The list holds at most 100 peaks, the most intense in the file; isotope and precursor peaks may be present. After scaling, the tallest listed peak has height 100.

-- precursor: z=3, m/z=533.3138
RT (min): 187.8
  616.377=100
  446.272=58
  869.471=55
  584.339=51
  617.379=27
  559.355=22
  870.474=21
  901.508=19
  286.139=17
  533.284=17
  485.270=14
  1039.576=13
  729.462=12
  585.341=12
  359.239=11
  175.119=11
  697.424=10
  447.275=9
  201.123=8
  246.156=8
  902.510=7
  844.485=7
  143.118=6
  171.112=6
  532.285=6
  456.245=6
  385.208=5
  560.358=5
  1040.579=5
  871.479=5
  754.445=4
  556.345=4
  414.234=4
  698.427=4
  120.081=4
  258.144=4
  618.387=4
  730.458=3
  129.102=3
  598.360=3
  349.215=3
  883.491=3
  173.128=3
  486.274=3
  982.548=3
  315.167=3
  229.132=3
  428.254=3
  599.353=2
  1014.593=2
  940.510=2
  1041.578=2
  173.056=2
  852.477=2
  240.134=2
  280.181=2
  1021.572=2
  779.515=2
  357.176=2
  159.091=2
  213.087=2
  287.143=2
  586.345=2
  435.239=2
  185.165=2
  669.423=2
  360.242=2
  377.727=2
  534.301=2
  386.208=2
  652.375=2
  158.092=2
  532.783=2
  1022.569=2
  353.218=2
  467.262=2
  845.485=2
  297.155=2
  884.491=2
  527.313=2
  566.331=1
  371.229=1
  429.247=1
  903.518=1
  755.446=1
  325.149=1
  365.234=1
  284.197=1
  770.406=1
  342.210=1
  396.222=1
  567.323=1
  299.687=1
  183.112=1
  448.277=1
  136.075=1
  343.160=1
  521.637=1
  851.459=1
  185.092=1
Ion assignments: internal VA-CO (143.118) | y1-NH3 (158.092) | internal VA (171.112) | internal GD (173.056) | internal LS-CO (173.128) | y1 (175.119) | b2-NH3 (183.112) | internal LS (201.123) | internal GLS-H2O (240.134) | y2 (246.156) | internal GLS (258.144) | y5++ (280.181) | internal AVL (284.197) | internal ADV (286.139) | internal ADV iso1 (287.143) | b3-H2O (297.155) | y6-H2O++ (299.687) | b3 (315.167) | y3-NH3 (342.210) | internal GDLG (343.160) | b7++ (349.215) | internal ADVA (357.176) | y3 (359.239) | y3 iso1 (360.242) | y7++ (365.234) | internal LGLS (371.229) | b8++ (377.727) | internal DVAV (385.208) | internal DVAV iso1 (386.208) | b4-H2O (396.222) | b4 (414.234) | y4-NH3 (429.247) | b9++ (435.239) | y4 (446.272) | y4 iso1 (447.275) | y4 iso2 (448.277) | b5-H2O (467.262) | b5 (485.270) | b5 iso1 (486.274) | p-H2O+++ (527.313) | a6 (556.345) | y5 (559.355) | y5 iso1 (560.358) | b6-H2O (566.331) | b6 (584.339) | b6 iso1 (585.341) | b6 iso2 (586.345) | y6-NH3 (599.353) | y6 (616.377) | y6 iso1 (617.379) | y6 iso2 (618.387) | b7 (697.424) | b7 iso1 (698.427) | y7 (729.462) | b8 (754.445) | b8 iso1 (755.446) | y8 (844.485) | y8 iso1 (845.485) | b9-H2O (851.459) | b9 (869.471) | b9 iso1 (870.474) | b9 iso2 (871.479) | y9-H2O (883.491) | y9-H2O iso1 (884.491) | y9 (901.508) | y9 iso1 (902.510) | y9 iso2 (903.518) | b10 (982.548) | y10 (1014.593) | b11-H2O (1021.572) | b11-H2O iso1 (1022.569) | b11 (1039.576) | b11 iso1 (1040.579) | b11 iso2 (1041.578)
Candidate: KADVAVLGDLGLSLAR, 0.99
PTMs: none | Bond coverage: 13 of 15 | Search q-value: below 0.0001 | Precursor neutral mass: 1596.920 Da

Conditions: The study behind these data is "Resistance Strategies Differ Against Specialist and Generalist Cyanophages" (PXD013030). Sample conditions: organism: Synechococcus; treatment: uninfected. The sample was digested using trypsin. Peptides were fragmented with HCD and the spectra were recorded on Q Exactive.